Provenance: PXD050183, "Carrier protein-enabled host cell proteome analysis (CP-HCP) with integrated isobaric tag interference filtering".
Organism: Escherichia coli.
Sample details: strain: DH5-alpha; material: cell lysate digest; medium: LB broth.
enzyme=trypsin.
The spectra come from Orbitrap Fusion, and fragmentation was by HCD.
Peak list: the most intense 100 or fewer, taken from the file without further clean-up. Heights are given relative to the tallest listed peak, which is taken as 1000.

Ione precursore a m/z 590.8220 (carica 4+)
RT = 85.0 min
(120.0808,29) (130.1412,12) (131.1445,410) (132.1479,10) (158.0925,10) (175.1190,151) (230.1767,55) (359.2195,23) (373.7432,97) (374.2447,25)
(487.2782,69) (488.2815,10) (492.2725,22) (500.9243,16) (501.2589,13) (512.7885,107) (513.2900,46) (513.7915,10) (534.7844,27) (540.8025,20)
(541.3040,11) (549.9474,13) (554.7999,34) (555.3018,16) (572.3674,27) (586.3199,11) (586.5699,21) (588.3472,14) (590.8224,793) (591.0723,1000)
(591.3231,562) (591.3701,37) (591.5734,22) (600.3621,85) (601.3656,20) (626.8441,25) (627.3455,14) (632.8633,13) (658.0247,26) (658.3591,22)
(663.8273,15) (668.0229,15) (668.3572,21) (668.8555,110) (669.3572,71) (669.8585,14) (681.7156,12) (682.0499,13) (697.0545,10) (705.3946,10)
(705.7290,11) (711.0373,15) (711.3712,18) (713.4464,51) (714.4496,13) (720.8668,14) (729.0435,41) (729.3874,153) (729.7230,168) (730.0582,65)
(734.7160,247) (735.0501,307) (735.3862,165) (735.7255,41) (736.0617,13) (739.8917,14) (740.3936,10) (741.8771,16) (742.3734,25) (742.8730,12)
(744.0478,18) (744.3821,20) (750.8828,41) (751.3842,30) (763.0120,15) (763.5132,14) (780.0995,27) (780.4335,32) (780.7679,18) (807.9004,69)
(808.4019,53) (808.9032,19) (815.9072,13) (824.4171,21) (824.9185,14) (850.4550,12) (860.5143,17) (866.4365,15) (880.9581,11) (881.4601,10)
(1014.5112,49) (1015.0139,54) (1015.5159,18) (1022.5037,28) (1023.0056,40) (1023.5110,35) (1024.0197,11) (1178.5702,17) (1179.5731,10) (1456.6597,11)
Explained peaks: y1+ (175.1190); y4++ (373.7432); y6++ (512.7885); y8++ (626.8441); y10++ (750.8828); y10+++ (500.9243); y11++ (824.4171); y11+++ (549.9474); y12++ (880.9581); y14+++ (668.0229); b1+ (359.2195); b2+ (487.2782); b3+ (600.3621); b4+ (713.4464); b5+ (860.5143); y1-NH3+ (158.0925); y10-H2O++ (741.8771); y10-NH3++ (742.3734); y11-NH3++ (815.9072); a3+ (572.3674); p-H2O++++ (586.3199); p-NH3++++ (586.5699); p++++ (590.8224); internal-IIF (374.2447); internal-DYDK(tmt) (751.3842); F immonium (120.0808); reporter (130.1412); reporter (131.1445); reporter iso1 (132.1479); b2+ iso1 (488.2815); y10+++ iso1 (501.2589); y6++ iso1 (513.2900); y6++ iso2 (513.7915); p++++ iso1 (591.0723); p++++ iso2 (591.3231); p++++ iso3 (591.5734); b3+ iso1 (601.3656); y8++ iso1 (627.3455); y14+++ iso1 (668.3572); b4+ iso1 (714.4496); y10-NH3++ iso1 (742.8730); y11++ iso1 (824.9185); y12++ iso1 (881.4601)
Suggested sequence: (tmt)-EQIIFPEIDYDK(tmt)VDR + a sodium ion in place of a proton (+21.982 Da) (site open)
Posterior probability: 90%
Source protein: Large ribosomal subunit protein uL5 (rplE, P62401); Protein positions: 134-148; Precursor neutral mass: 2359.259 Da